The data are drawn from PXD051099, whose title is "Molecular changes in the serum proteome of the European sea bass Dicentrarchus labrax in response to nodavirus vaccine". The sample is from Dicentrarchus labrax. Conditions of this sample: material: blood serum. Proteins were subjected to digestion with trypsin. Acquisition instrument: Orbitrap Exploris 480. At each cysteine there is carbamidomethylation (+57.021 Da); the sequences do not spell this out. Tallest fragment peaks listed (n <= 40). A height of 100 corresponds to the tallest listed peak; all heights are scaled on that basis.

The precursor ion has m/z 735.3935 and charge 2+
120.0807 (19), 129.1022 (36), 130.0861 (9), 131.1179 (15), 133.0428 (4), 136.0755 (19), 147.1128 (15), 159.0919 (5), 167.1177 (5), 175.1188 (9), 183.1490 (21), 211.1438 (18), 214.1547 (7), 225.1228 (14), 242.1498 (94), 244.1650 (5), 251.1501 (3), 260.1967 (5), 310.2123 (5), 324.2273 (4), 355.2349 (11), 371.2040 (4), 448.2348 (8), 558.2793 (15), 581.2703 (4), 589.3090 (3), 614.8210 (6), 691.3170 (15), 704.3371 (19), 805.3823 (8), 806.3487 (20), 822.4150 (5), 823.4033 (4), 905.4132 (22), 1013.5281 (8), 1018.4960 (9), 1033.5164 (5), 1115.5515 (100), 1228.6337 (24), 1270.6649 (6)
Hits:
* IQLPIVDQDICR	very high
Modified residues: only the fixed ones
Precursor mass error: +1.1 ppm
From protein: Prothrombin (f2, A0A8C4GZK5)
Residues: 519-530
Organism: Dicentrarchus labrax
Order not fixed by the main ion series: I1-Q2, Q8-D9, I10-C11
Peak identities:
120.0807 19 unknown
129.1022 36 unknown
130.0861 9 unknown
131.1179 15 unknown
133.0428 4 imm(C(cam))
136.0755 19 unknown
147.1128 15 unknown
159.0919 5 unknown
167.1177 5 unknown
175.1188 9 y1
183.1490 21 int(LP-CO)
211.1438 18 int(LP)
214.1547 7 a2
225.1228 14 b2-NH3
242.1498 94 b2
244.1650 5 unknown
251.1501 3 unknown
260.1967 5 unknown
310.2123 5 int(PIV)
324.2273 4 int(LPI)
355.2349 11 b3
371.2040 4 unknown
448.2348 8 y3
558.2793 15 y9++
581.2703 4 unknown
589.3090 3 unknown
614.8210 6 y10++
691.3170 15 y5
704.3371 19 unknown
805.3823 8 unknown
806.3487 20 y6
822.4150 5 unknown
823.4033 4 unknown
905.4132 22 y7
1013.5281 8 unknown
1018.4960 9 y8
1033.5164 5 unknown
1115.5515 100 y9
1228.6337 24 y10
1270.6649 6 unknown